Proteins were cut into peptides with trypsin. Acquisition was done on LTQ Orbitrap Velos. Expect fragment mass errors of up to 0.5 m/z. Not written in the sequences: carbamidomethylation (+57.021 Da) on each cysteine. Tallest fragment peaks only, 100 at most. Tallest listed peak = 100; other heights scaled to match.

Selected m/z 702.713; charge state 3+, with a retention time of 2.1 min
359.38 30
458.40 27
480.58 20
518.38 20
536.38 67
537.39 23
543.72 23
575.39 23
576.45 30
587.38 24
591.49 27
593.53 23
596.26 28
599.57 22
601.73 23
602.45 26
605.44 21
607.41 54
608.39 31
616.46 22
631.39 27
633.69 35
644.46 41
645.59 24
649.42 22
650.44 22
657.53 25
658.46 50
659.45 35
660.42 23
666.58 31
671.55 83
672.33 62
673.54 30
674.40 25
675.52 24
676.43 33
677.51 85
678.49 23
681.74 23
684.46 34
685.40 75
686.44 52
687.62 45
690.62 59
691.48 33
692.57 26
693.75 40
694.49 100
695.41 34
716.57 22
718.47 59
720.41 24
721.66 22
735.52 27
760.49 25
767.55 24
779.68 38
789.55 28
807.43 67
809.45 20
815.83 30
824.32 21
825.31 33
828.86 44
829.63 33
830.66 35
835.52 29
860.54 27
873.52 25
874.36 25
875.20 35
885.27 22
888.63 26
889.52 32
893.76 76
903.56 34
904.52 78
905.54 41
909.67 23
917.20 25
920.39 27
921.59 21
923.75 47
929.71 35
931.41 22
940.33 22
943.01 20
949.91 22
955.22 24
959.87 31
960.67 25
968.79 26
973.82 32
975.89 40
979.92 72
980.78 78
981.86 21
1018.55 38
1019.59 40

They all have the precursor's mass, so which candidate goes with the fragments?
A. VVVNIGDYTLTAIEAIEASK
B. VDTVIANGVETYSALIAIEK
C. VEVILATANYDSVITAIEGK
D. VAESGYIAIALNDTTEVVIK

VAESGYIAIALNDTTEVVIK, listed as D. b and y ions matched: 3 for A, 3 for B, 4 for C and 15 for D.

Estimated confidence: 99%
Fragment ions:
mz,ion
359.38,y3
458.40,y4
587.38,y5
658.46,y12²⁺
720.41,b7
760.49,b15²⁺
789.55,y7
860.54,y16²⁺
904.52,y8 or b9
968.79,y18²⁺
980.78,b19²⁺
1018.55,y9